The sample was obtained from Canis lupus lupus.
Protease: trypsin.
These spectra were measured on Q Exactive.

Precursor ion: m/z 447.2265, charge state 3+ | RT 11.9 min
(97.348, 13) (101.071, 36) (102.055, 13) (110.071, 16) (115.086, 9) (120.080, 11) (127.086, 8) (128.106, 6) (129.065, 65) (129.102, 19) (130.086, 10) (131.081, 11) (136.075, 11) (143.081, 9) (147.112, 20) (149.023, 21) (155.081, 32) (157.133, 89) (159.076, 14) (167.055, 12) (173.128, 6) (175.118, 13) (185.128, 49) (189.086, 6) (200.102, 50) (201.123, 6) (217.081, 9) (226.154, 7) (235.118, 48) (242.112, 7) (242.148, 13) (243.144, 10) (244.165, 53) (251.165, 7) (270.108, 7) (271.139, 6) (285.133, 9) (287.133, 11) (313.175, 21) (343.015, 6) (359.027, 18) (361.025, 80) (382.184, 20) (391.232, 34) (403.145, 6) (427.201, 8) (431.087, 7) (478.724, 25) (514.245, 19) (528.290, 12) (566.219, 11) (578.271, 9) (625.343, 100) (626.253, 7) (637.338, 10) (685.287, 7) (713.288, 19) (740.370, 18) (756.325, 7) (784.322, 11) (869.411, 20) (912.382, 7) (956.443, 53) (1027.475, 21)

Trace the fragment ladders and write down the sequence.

The precursor at m/z 447.2265 with charge 3+ has a neutral mass of 1338.658 Da.

y ladder (C-terminus first), start = water + proton (19.018):
y1 147.112: +128.094 = K
y2 244.165: +97.053 = P
y3 391.232: +147.067 = F
y4 528.290: +137.058 = H
y5 625.343: +97.053 = P
y6 740.370: +115.027 = D
y7 869.411: +129.041 = E
y8 956.443: +87.032 = S
y9 1027.475: +71.032 = A
What remains between the final y ion and the whole peptide (MH+)? 312.19 = maybe R + R

In the b series, reading runs from the N-terminus and begins at a proton (1.007):
b2 185.128: +184.121 = possibly A + L/I
b3 242.148: +57.020 = G

The complement of y 1027.475 lies 71.05 from b 242.148: A

Putting the steps together: [184.121 Da]GAASEDPHFPK. This is not a full sequence.

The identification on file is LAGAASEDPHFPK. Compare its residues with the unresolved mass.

184.121: LA, 184.121 by calculation
Whole peptide: calculated 1338.657 Da, measured 1338.658.

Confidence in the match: 99%
What each peak is:
y5	625.343
a2	157.133
int AG	129.065
y2	244.165
y8	956.443
int AGA	200.102
b2	185.128
int PH	235.118
int AG-CO	101.071
y3	391.232
y8 2+	478.724
y5 2+	313.175
y9	1027.475
y1	147.112
int PHF	382.184
y7	869.411
y9 2+	514.245
y1-H2O	129.102
y6	740.370
immonium H	110.071
int AS	159.076
b3	242.148
immonium E	102.055
y4	528.290
int GAAS	287.133
immonium F	120.080
int AS-CO	131.081
y1-NH3	130.086
int SE	217.081
int AA-CO	115.086
int HF	285.133
y11 2+	578.271
int AA	143.081
y2-H2O	226.154
int SE-CO	189.086
int ASED	403.145
int AGAA	271.139